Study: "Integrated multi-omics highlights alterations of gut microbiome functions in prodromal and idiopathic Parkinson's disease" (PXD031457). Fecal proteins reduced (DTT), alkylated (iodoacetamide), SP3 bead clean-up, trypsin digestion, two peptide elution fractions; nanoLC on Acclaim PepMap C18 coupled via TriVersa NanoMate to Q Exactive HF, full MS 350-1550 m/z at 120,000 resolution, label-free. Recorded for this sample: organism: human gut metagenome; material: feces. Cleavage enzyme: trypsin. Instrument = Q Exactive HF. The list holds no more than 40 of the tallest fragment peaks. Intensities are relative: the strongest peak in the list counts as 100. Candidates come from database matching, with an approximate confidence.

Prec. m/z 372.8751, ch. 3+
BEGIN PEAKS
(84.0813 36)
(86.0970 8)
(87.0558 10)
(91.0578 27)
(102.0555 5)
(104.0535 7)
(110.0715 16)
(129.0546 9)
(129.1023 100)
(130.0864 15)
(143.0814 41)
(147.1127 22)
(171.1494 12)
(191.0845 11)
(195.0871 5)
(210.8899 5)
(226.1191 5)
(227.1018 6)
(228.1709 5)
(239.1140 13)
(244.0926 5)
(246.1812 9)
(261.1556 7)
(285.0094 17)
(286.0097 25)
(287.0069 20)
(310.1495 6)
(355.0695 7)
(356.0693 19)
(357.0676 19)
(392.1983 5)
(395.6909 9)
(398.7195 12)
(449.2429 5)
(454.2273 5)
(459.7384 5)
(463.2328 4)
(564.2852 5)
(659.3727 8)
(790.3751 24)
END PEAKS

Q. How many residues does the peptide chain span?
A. Its length is 10 residues.

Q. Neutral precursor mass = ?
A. 1115.603 Da [(m/z − 1.00728) × 3].

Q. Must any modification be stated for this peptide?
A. None to report.

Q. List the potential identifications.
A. VVKPETAMNK
Est. probability: 99%

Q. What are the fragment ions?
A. 84.0813 (K-NH3 immonium); 87.0558 (N immonium); 102.0555 (E immonium); 104.0535 (M immonium); 129.1023 (y1-H2O); 130.0864 (y1-NH3); 147.1127 (y1); 171.1494 (a2); 261.1556 (y2); 392.1983 (y3); 395.6909 (y7(2+)); 459.7384 (y8(2+)); 463.2328 (y4); 564.2852 (y5); 790.3751 (y7)

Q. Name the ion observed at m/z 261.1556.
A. The ion y2 accounts for m/z 261.1556: the last 2 residues (NK), charge 1+.

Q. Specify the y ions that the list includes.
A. y1, y2, y3, y4, y5, y7 and y8.

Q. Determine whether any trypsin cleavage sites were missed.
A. No missed cleavages.